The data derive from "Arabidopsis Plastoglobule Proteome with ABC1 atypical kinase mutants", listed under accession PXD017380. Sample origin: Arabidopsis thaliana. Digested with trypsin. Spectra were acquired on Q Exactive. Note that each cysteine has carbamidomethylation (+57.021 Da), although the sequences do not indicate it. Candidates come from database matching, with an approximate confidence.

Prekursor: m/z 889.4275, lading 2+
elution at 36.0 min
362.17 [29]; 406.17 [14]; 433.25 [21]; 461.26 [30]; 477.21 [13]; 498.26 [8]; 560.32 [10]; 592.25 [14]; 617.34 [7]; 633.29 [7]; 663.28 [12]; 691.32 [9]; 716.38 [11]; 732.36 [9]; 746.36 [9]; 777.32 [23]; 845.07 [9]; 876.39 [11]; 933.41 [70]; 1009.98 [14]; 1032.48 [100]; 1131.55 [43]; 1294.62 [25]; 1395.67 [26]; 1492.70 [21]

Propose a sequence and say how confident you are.
GDIPTYVVGVNADAYSH
Match confidence: very high, 99%

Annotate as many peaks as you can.
362.17: int. PTY
406.17: y3
477.21: y4
560.32: int. PTYVV
592.25: y5
663.28: y6
746.36: b7
777.32: y7
876.39: y8
933.41: y9
1032.48: y10
1131.55: y11
1294.62: y12
1395.67: y13
1492.70: y14